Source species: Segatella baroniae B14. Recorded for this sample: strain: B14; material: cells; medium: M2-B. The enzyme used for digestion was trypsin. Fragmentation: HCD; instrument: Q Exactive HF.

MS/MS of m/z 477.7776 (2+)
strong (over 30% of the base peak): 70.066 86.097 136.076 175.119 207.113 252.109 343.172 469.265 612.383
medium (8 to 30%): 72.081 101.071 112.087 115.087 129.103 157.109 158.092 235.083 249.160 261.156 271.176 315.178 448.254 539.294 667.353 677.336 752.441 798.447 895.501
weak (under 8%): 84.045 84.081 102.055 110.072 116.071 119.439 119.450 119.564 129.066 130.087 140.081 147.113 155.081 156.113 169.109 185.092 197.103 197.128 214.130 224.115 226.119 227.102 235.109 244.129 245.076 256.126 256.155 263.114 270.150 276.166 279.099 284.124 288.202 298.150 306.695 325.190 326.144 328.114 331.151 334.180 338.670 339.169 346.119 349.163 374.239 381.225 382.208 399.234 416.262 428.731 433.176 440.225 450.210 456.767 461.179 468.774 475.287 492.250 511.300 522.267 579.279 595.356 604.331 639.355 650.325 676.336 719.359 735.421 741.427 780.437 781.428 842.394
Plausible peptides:
1) RGEPVQLR (confidence 99%)
Modified residues: none; Elemental formula: C40H71N15O12; Monoisotopic mass: 953.5407 Da; Precursor error: -0.0 ppm; Bonds covered: 7 of 7; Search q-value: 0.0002; Protein match: Peptidyl-prolyl cis-trans isomerase (PBR_0549, D8DZT4); Organism: Segatella baroniae; Neutral mass: 953.541 Da
Labelled peaks:
| m/z | ion |
|---|---|
| 175.119 | y1+ |
| 288.202 | y2+ |
| 416.262 | y3+ |
| 612.383 | y5+ |
| 306.695 | y5++ |
| 741.427 | y6+ |
| 798.447 | y7+ |
| 214.130 | b2+ |
| 343.172 | b3+ |
| 440.225 | b4+ |
| 539.294 | b5+ |
| 270.150 | b5++ |
| 667.353 | b6+ |
| 334.180 | b6++ |
| 780.437 | b7+ |
| 157.109 | y1-H2O+ |
| 158.092 | y1-NH3+ |
| 271.176 | y2-NH3+ |
| 399.234 | y3-NH3+ |
| 595.356 | y5-NH3+ |
| 781.428 | y7-NH3+ |
| 197.103 | b2-NH3+ |
| 326.144 | b3-NH3+ |
| 522.267 | b5-NH3+ |
| 650.325 | b6-NH3+ |
| 382.208 | b7-NH3++ |
| 315.178 | a3+ |
| 511.300 | a5+ |
| 639.355 | a6+ |
| 752.441 | a7+ |
| 468.774 | prec-H2O++ |
| 469.265 | prec-NH3++ |
| 197.128 | internal-PV |
| 227.102 | internal-EP |
| 284.124 | internal-GEP |
| 325.190 | internal-PVQ |
| 70.066 | immonium P |
| 72.081 | immonium V |
| 84.045 | immonium E-H2O |
| 86.097 | immonium L/I |
| 101.071 | immonium Q |
| 102.055 | immonium E |
| 112.087 | immonium R-NH3 |
Further peaks fit a co-eluting peptide: AYDETLNK (2+, m/z 477.23): y1+ 147.113, b2+ 235.109, y2+ 261.156, y3+ 374.239, y4+ 475.287, y5+ 604.331, y6+ 719.359